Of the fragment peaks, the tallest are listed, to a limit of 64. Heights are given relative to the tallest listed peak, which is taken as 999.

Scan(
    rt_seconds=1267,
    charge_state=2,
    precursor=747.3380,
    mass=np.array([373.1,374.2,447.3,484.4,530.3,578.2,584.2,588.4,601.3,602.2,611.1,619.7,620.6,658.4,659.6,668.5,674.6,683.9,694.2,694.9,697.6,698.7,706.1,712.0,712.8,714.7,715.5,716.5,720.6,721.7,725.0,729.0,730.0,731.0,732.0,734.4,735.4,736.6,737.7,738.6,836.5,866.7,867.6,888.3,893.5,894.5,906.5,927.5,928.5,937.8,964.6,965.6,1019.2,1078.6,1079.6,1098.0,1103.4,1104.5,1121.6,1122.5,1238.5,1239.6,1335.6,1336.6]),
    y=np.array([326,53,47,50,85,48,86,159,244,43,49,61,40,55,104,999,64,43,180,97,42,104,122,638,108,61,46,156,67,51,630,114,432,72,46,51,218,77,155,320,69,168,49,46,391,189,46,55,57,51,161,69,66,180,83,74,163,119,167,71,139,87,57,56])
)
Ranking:
1. [Carbamidomethyl]-TPC[Carbamidomethyl]NAGTFSQPEK [favoured]
Precursor neutral mass: 1492.661 Da
Annotated peaks: 373.1 (y3), 374.2 (y3 M+1), 447.3 (y8(2+)), 484.4 (y4-NH3), 530.3 (b4), 584.2 (b5-NH3), 588.4 (y5), 601.3 (b5), 602.2 (b5 M+1), 658.4 (b6), 668.5 (y12(2+)), 735.4 (y6), 736.6 (y6 M+1), 738.6 (precursor-H2O(2+)), 836.5 (y7), 888.3 (b8-H2O), 893.5 (y8), 894.5 (y8 M+1), 906.5 (b8), 964.6 (y9), 965.6 (y9 M+1), 1078.6 (y10), 1079.6 (y10 M+1), 1103.4 (b10-H2O), 1121.6 (b10), 1122.5 (b10 M+1), 1238.5 (y11), 1239.6 (y11 M+1), 1335.6 (y12), 1336.6 (y12 M+1)

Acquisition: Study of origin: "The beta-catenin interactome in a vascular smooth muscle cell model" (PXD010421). Sample from Rattus norvegicus. Conditions of this sample: strain: A10 (ATCC CRL-1476); material: aortic vascular smooth muscle cells; medium: high glucose DMEM with 10% fetal bovine serum; treatment: rabbit serum control pull-down; extract: immunoprecipitate eluate. Digestion: trypsin. Peptides were fragmented with CID and the spectra were recorded on LTQ Orbitrap Elite. Expect fragment mass errors of up to 0.5 m/z.